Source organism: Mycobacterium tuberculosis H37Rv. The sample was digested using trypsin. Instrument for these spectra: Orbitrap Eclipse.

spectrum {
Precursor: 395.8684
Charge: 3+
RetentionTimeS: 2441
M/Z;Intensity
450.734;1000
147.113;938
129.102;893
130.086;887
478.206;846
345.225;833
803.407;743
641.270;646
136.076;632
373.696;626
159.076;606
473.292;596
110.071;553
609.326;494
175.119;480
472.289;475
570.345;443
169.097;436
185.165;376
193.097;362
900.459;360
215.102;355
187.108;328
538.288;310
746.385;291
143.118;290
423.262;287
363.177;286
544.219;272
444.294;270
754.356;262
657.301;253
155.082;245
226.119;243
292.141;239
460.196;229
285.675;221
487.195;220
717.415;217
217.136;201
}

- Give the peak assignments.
  imm(H) (110.071), y1-H2O (129.102), y1-NH3 (130.086), imm(Y) (136.076), y1 (147.113), int. PG (155.082), int. AP (169.097), a2 (187.108), b2 (215.102), int. APG (226.119), int. PGH (292.141), int. APGH (363.177), y6^2 (373.696), y3 (423.262), y8^2 (450.734), int. PGHAD (478.206), int. HADY (487.195), y4 (538.288), y5 (609.326), int. PGHADY (641.270), y6 (746.385), y7 (803.407), y8 (900.459)

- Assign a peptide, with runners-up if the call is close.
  {"VDAPGHADYIK": "99%"}

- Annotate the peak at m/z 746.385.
  mz=746.385; ion=y6; description=the last 6 residues (HADYIK), charge 1+